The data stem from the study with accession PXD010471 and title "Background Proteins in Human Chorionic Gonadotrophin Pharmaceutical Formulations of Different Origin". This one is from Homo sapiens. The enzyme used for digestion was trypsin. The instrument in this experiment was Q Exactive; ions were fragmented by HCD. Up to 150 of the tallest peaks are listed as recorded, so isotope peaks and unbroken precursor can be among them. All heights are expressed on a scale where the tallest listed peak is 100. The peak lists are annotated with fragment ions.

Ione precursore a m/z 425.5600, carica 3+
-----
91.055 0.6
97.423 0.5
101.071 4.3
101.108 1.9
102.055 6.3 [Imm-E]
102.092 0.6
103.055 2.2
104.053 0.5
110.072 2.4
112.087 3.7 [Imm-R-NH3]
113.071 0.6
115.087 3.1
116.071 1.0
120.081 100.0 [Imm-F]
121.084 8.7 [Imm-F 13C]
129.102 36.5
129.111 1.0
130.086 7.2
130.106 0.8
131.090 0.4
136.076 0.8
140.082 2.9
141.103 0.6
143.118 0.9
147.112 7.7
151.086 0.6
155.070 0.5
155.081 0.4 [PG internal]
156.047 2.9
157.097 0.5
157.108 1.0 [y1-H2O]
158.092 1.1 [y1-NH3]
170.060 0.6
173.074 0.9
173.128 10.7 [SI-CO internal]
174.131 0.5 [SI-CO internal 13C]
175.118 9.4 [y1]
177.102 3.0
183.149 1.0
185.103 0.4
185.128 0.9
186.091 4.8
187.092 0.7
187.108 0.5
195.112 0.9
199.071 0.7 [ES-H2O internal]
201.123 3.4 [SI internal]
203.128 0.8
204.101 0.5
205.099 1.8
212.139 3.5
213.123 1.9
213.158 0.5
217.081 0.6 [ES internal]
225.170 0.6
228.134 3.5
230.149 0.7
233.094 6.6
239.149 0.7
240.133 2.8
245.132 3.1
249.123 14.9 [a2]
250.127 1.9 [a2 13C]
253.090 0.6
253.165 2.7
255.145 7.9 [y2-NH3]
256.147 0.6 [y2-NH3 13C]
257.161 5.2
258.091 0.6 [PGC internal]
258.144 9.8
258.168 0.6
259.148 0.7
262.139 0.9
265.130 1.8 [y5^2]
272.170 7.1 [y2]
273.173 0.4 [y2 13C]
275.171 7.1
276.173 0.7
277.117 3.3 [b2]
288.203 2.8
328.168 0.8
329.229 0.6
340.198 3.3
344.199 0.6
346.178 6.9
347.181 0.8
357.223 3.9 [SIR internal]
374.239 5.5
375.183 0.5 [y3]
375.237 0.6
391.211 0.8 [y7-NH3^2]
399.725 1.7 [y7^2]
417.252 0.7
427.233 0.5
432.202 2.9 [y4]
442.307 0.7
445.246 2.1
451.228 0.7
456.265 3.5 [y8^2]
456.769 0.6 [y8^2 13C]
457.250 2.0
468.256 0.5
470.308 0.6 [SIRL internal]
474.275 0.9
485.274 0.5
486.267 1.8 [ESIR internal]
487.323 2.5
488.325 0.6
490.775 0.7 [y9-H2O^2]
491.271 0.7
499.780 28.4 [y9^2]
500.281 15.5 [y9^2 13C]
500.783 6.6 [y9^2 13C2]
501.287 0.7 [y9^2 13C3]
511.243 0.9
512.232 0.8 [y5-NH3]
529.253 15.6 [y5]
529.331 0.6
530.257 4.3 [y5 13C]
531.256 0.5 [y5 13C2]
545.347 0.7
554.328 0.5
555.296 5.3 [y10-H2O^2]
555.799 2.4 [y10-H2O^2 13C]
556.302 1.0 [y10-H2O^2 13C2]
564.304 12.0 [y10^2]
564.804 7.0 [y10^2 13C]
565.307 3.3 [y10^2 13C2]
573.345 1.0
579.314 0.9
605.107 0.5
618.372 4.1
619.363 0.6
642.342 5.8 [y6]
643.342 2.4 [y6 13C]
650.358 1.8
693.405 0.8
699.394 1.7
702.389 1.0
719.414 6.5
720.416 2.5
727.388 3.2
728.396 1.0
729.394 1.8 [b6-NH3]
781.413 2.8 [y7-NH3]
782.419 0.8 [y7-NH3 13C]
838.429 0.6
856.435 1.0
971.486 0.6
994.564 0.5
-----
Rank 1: FESIRLPGCPR
Match confidence: almost certain
Modifications: none | Monoisotopic mass: 1273.6601 Da | Share of listed intensity explained: 60% | Bond coverage: 10 of 10 | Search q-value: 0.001 | Residues whose order the peaks leave open: none